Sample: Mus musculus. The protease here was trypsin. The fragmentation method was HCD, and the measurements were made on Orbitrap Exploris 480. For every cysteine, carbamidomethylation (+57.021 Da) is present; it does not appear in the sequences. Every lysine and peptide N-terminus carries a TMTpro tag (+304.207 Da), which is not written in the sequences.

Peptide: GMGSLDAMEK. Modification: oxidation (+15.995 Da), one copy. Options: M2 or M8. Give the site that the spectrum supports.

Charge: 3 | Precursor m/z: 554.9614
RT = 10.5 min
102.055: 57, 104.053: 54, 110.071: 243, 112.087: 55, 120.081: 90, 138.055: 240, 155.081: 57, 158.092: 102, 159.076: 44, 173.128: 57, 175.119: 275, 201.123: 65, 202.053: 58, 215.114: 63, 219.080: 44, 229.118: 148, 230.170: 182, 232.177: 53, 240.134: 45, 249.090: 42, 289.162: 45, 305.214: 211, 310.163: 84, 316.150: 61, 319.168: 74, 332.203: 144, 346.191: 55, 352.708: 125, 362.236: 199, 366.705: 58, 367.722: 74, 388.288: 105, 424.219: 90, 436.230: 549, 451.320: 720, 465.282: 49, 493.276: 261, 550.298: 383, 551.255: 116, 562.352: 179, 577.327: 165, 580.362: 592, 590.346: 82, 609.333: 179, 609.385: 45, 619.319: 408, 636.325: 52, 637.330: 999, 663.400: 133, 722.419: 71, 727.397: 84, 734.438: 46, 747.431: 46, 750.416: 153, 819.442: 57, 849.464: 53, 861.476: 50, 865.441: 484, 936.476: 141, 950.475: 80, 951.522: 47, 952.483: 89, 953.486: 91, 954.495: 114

site: M8 | peptide: GMGSLDAM(+15.99)EK. The site that agrees with b3 at 550.298, b4 at 637.330 and b6 at 865.441 is M8 and not M2.

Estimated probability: 0.99
Fragment assignments: 637.330 (b4), 451.320 (y1), 580.362 (y2), 865.441 (b6), 619.319 (b4-H2O), 550.298 (b3), 493.276 (b2), 305.214 (tag ion), 362.236 (b1), 562.352 (y2-H2O), 609.333 (a4), 750.416 (b5), 229.118 (LD internal), 936.476 (b7), 663.400 (y3-CH4SO), 727.397 (y3), 722.419 (a5), 201.123 (SL internal), 316.150 (SLD internal), 102.055 (Imm-E), 173.128 (SL-CO internal), 104.053 (Imm-M), 849.464 (y5-CH4SO), 465.282 (a2), 734.438 (y4-CH4SO), 219.080 (AM(+15.99) internal)